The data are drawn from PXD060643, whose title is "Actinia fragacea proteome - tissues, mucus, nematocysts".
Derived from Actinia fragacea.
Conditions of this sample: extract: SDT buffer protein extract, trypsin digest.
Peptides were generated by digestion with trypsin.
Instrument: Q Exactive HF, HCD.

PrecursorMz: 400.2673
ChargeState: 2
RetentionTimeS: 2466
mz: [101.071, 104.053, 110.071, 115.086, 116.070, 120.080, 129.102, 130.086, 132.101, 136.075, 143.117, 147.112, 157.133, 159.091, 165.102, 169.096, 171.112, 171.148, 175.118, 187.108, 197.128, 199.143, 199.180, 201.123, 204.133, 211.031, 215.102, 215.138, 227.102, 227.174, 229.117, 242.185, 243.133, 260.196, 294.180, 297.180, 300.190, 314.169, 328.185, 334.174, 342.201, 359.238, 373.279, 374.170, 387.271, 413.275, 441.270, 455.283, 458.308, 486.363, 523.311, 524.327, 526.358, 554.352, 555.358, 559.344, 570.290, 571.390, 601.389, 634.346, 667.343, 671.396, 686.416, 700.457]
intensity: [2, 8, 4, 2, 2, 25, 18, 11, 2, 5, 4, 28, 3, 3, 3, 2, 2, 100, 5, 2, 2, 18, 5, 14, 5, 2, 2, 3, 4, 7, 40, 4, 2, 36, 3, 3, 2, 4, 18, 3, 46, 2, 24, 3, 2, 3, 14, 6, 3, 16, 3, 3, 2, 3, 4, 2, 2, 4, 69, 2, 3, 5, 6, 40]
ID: VVDILLK 0.99
Mods: none | Monoisotopic mass: 798.5215 Da | Error: -1.8 ppm | Share of listed intensity explained: 78% | Backbone bonds with an ion: 6 of 6 | Protein match: Uncharacterized protein LOC116302910 (LOC116302910, A0A6P8INU6) | Precursor neutral mass: 798.520 Da | Order not fixed by the main ion series: none
Explained peaks: 147.112 is y1 | 260.196 is y2 | 373.279 is y3 | 486.363 is y4 | 601.389 is y5 | 700.457 is y6 | 199.143 is b2 | 314.169 is b3 | 129.102 is y1-H2O | 130.086 is y1-NH3 | 242.185 is y2-H2O | 171.148 is a2 | 187.108 is int VD-CO | 199.180 is int IL-CO | 201.123 is int DI-CO | 215.102 is int VD | 227.174 is int IL | 229.117 is int DI | 328.185 is int VDI | 342.201 is int DIL | 441.270 is int VDIL | 455.283 is int DILL